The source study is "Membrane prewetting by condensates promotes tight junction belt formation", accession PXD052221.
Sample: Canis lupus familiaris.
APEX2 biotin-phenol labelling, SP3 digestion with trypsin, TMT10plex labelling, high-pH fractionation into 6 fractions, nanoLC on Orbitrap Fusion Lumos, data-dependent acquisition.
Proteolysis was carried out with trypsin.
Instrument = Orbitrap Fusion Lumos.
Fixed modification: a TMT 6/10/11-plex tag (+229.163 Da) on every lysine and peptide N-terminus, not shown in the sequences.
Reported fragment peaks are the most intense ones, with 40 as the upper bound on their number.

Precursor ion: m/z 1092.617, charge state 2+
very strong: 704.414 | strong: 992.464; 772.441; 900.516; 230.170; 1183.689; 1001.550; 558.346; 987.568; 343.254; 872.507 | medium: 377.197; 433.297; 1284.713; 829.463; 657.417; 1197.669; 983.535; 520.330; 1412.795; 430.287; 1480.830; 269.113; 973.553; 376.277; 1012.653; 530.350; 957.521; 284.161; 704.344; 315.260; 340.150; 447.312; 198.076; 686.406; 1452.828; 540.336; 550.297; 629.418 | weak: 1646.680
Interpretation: LSQVN(+0.98)GATPVSPVPSSGK [99%]
PTMs: deamidation on N5
Calculated monoisotopic mass: 2183.2203 Da
Neutral mass: 2183.219 Da
Order taken from the database: A7-T8, P9-V10, S11-V13, P14-S15
Peak identities: 704.414 [y5]; 772.441 [b5]; 230.170 [intact tag]; 1183.689 [y10]; 1001.550 [b8]; 558.346 [b3]; 987.568 [y8]; 343.254 [b1]; 433.297 [y2]; 829.463 [b6]; 657.417 [b4]; 1197.669 [b10]; 983.535 [b8-H2O]; 520.330 [y3]; 1412.795 [y13]; 430.287 [b2]; 1480.830 [b13]; 973.553 [a8]; 376.277 [y1]; 530.350 [a3]; 284.161 [int PVS]; 315.260 [a1]; 686.406 [y5-H2O]; 1452.828 [a13]; 540.336 [b3-H2O]; 629.418 [a4]